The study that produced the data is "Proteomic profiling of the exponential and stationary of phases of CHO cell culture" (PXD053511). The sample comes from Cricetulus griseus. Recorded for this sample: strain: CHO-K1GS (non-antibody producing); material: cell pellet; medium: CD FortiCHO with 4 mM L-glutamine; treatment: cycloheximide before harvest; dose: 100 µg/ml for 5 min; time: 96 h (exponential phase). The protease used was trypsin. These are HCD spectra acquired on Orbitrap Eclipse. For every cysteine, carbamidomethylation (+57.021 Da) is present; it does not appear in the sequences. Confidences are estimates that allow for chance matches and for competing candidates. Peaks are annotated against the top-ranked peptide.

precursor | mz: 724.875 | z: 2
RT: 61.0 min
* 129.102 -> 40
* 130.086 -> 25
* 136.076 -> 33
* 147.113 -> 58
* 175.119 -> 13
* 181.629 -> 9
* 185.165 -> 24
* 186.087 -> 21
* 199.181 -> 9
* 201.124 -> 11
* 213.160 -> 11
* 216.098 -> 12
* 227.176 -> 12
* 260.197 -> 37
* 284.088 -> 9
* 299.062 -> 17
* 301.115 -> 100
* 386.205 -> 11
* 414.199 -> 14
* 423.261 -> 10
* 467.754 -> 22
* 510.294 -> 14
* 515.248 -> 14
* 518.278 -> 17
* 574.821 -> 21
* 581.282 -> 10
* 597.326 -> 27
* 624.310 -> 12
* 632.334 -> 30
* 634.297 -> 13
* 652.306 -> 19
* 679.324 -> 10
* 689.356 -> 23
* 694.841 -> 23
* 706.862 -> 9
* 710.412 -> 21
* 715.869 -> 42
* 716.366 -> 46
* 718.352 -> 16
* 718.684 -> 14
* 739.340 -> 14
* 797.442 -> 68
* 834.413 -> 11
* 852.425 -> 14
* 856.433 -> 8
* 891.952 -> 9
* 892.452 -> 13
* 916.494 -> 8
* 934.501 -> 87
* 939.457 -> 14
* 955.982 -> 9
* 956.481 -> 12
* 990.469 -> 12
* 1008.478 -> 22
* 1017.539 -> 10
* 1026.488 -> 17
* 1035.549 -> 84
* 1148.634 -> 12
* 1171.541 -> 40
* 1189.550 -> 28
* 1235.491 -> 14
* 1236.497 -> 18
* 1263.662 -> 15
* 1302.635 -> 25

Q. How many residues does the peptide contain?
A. 13 residues.

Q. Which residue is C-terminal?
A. Lysine, symbol K.

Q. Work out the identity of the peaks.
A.
ion	m/z
b3	301.115
y8	934.501
y9	1035.549
y7	797.442
y1	147.113
precursor-NH3(2+)	716.366
precursor-H2O(2+)	715.869
b11-H2O	1171.541
y1-H2O	129.102
y2	260.197
immonium Y	136.076
y11(2+)	632.334
b11	1189.550
y5	597.326
y1-NH3	130.086
b12	1302.635
y12(2+)	689.356
b10-H2O	1008.478
y8(2+)	467.754
y10(2+)	574.821
b2	186.087
y6	710.412
b6	652.306
b10	1026.488
y9(2+)	518.278
y11	1263.662
b9	939.457
b8	852.425
b4	414.199
y4	510.294
b5	515.248
b7	739.340
b6-H2O	634.297
y10	1148.634
a6	624.310
a4	386.205
int(SL)	201.124
b8-H2O	834.413
y3	423.261
y9-H2O	1017.539
b3-NH3	284.088
y8-H2O	916.494

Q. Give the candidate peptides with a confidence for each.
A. ANDLTHSLSSYLK
Assignment confidence: 99%

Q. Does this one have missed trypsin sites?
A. No missed cleavages.